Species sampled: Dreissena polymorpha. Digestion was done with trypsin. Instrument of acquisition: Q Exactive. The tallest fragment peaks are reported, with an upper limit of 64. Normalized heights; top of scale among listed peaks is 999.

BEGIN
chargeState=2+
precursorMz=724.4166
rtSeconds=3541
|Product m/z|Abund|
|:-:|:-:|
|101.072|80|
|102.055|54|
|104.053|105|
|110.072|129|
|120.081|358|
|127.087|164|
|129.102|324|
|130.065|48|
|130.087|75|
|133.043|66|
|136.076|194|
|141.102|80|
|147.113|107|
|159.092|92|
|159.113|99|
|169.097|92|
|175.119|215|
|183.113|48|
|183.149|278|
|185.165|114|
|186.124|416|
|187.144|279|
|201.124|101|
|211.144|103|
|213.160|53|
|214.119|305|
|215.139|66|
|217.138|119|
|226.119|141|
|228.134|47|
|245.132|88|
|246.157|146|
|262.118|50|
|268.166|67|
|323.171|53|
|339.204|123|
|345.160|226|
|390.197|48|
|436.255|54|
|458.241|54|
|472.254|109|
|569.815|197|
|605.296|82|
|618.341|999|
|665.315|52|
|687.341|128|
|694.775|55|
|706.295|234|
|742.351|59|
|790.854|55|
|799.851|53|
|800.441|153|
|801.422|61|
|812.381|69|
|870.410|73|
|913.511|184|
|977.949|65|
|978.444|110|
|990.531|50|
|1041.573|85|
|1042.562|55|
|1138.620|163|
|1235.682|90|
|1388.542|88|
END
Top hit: IVPPQLLSQPEAR, confident, 99%
Elemental formula: C65H110N18O19
Theoretical neutral mass: 1446.8195 Da
Error: -0.6 ppm
Matched intensity: 33%
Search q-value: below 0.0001
Source protein: Bifunctional lysine-specific demethylase and histidyl-hydroxylase (DPMN_099504, A0A9D4LFL0)
Protein's organism: Dreissena polymorpha
Observed mass: 1446.819 Da
Stretches of unproven order: I1-V2, S8-Q9, P10-E11
Peak assignments: 175.119: y1+, 246.157: y2+, 472.254: y4+, 687.341: y6+, 913.511: y8+, 1041.573: y9+, 1138.620: y10+, 569.815: y10++, 1235.682: y11+, 618.341: y11++, 213.160: b2+, 185.165: a2+, 323.171: internal PPQ, 339.204: internal PQL, 436.255: internal PPQL, 101.072: Q immonium, 102.055: E immonium
Looks chimeric with: NVMLLPIGAC[Carbamidomethyl]DDGAHSQNEK, charge 3, m/z 723.67; its peaks: 147.113: y1+, 214.119: b2+, 345.160: b3+, 390.197: y3+, 458.241: b4+, 742.351: y6+, 870.410: y8+, 1388.542: y13+